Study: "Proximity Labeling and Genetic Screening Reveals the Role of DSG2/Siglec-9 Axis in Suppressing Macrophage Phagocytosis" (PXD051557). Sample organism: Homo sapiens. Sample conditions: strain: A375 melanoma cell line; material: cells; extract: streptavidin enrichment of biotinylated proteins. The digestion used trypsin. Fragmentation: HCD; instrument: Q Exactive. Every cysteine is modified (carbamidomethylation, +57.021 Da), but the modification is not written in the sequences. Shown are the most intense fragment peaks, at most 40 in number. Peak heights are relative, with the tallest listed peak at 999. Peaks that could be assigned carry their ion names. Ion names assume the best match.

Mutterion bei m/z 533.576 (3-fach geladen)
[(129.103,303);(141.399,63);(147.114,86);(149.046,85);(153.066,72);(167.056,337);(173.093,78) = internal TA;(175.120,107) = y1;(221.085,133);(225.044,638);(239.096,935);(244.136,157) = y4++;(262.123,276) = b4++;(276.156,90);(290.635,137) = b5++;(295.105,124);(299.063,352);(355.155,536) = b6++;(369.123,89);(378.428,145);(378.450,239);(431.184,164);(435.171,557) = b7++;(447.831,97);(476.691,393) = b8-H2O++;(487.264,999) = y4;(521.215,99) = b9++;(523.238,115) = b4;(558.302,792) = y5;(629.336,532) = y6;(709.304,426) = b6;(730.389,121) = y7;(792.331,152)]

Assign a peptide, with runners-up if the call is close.
RNHDGECTAAPTNR, probability 99%

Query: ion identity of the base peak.
m/z 487.264 = y4; the last 4 residues (PTNR), charge 1+.

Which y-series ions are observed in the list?
y1, y4, y5, y6 and y7.